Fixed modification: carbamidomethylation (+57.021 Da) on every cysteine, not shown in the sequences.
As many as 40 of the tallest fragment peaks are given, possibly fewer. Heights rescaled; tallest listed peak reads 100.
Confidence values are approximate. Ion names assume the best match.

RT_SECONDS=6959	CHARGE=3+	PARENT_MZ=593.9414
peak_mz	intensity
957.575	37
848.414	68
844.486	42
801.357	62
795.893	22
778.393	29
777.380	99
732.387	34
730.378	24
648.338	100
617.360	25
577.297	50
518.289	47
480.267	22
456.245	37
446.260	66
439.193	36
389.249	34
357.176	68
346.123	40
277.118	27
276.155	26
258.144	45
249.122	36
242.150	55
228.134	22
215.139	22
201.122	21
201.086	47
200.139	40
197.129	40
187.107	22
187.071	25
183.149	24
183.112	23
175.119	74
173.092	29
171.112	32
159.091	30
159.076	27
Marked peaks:
276.155 → y2
446.260 → y4
577.297 → y5
648.338 → y6
777.380 → y7
848.414 → y8
242.150 → b2
357.176 → b3
456.245 → b4
801.357 → b7
258.144 → y2-H2O
171.112 → internal GL
173.092 → internal AE-CO
183.112 → internal VT-H2O
201.086 → internal AE
201.122 → internal VT
346.123 → internal TED
Candidate: IQDVTEDMAEAMGLEK (prob. 0.99)
Modifications: none
Elemental formula: C73H122N18O29S2
Mass error: -2.4 ppm
Share of listed intensity explained: 54%
Cleavages seen: 10 of 15
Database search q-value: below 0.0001
Protein match: Probable periplasmic serine endoprotease DegP-like (SPO1333, Q5LTS9)
Order not fixed by the main ion series: I1-Q2, T5-D7, G13-L14, E15-K16

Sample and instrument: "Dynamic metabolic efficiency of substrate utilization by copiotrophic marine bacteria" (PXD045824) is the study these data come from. The study's record names Alteromonas macleodii and Ruegeria pomeroyi DSS-3. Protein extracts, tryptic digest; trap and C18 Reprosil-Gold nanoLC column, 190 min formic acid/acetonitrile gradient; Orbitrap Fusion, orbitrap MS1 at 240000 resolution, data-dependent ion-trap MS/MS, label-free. Digestion protease: trypsin. Recorded on Orbitrap Fusion.